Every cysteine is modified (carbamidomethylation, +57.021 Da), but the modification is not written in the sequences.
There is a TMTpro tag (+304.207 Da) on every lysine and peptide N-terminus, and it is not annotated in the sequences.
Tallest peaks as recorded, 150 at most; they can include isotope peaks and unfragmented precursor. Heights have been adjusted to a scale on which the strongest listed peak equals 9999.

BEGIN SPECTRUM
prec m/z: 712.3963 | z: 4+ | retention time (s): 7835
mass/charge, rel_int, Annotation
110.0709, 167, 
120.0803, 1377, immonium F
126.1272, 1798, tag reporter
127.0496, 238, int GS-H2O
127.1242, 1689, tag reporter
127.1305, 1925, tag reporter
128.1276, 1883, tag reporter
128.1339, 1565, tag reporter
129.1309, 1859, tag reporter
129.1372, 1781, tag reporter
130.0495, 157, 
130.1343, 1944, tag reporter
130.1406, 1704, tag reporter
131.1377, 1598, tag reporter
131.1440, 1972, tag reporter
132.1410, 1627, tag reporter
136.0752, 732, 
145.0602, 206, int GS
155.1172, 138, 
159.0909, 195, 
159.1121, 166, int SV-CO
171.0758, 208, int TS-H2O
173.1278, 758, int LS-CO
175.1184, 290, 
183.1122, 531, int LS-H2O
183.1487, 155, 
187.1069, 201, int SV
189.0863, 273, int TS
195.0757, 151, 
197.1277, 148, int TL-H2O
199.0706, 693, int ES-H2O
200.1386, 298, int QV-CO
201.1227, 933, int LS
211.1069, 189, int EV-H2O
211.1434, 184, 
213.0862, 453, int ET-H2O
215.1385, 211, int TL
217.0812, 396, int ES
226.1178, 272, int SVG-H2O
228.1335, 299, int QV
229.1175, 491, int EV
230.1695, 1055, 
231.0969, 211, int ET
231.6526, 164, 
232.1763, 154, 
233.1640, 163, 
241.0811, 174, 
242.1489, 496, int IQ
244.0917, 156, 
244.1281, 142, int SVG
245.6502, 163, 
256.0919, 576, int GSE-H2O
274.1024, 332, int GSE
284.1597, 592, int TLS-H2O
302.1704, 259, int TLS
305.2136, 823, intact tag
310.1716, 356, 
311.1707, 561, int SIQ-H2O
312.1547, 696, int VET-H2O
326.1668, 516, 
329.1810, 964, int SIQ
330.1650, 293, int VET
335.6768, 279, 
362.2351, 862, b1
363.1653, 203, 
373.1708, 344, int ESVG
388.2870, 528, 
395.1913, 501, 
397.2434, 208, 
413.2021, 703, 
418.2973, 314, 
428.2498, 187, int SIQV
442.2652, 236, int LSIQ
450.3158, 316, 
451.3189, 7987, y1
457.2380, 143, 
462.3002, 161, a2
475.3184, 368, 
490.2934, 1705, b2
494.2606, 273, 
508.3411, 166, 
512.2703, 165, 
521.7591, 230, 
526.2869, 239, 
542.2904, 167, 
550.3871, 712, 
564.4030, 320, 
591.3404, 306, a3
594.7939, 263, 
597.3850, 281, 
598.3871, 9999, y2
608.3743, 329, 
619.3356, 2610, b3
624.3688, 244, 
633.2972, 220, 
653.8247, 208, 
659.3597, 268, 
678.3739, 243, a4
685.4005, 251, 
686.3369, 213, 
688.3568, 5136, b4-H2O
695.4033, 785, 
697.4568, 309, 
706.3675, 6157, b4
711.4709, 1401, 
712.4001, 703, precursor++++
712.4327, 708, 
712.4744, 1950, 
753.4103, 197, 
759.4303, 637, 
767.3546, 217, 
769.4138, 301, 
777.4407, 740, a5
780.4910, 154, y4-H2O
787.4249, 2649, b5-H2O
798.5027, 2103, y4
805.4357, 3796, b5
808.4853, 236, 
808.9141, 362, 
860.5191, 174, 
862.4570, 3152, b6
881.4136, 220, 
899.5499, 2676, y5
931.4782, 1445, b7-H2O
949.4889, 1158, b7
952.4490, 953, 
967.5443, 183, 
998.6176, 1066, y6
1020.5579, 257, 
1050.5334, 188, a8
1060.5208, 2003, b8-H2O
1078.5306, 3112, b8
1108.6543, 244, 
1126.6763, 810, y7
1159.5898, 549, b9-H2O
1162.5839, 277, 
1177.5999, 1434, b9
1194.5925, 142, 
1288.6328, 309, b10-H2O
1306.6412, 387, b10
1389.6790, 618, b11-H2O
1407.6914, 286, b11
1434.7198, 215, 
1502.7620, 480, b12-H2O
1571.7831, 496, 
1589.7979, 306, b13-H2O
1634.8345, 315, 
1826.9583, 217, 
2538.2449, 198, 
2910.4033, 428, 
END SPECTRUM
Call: GQESVGSEVETLSIQVTSLFK
Confidence: 99%
Molecular formula: C113[13C]14H210N26[15N]4O42 | Error: -0.3 ppm | Explained intensity: 81% | Neutral mass: 2845.556 Da | Order not fixed by the main ion series: L12-I14, S18-L19

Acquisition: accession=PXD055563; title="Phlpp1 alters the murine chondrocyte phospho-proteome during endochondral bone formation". The origin of the sample is Mus musculus. Recorded for this sample: material: chondrocytes; extract: total protein (unenriched); fraction: 09. Digestion was done with trypsin. Recorded on Orbitrap Fusion Lumos.